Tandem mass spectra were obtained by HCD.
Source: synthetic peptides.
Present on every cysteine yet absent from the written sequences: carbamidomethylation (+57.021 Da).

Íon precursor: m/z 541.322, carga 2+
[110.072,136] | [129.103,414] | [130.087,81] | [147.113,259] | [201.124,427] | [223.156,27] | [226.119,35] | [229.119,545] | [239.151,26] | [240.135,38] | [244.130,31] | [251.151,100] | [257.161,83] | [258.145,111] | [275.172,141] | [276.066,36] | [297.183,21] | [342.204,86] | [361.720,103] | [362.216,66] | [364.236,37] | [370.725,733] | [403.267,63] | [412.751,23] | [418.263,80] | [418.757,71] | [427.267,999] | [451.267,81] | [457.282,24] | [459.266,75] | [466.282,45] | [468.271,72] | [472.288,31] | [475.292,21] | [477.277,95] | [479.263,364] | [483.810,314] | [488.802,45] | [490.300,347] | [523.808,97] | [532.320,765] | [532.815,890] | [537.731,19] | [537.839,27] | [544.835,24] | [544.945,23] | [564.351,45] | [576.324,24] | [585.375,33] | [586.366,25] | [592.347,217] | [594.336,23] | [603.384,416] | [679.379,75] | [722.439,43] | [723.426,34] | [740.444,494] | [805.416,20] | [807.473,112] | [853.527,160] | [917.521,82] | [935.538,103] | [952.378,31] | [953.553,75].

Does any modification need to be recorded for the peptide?
No, there is none to report.

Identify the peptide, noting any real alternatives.
DIIHLSKQK
How sure: 99%

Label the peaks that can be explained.
110.072: Imm-H; 129.103: y1-H2O; 130.087: y1-NH3; 147.113: y1; 201.124: a2; 223.156: IH-CO internal; 229.119: b2; 240.135: b4(2+); 251.151: IH internal; 257.161: y2-H2O; 258.145: y2-NH3; 275.172: y2; 342.204: b3; 361.720: y6-H2O(2+); 362.216: y6-NH3(2+); 364.236: IIH internal; 370.725: y6(2+); 403.267: y3; 418.263: y7-H2O(2+); 418.757: y7-NH3(2+); 427.267: y7(2+); 451.267: a4; 459.266: b8-H2O(2+); 466.282: HLSK internal; 468.271: b8(2+); 472.288: y4-H2O; 475.292: y8-NH3(2+); 479.263: b4; 483.810: y8(2+); 490.300: y4; 532.320: prec-H2O(2+); 532.815: prec-NH3(2+); 564.351: a5; 585.375: y5-H2O; 592.347: b5; 603.384: y5; 679.379: b6; 722.439: y6-H2O; 740.444: y6; 807.473: b7; 853.527: y7; 917.521: b8-H2O; 935.538: b8

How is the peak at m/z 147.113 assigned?
The signal at m/z 147.113 is annotated y1: the last residue (K), charge 1+.

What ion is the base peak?
m/z: 427.267 | Ion: y7(2+) | Description: the last 7 residues (IHLSKQK), charge 2+

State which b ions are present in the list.
b2, b3, b4, b5, b6, b7 and b8.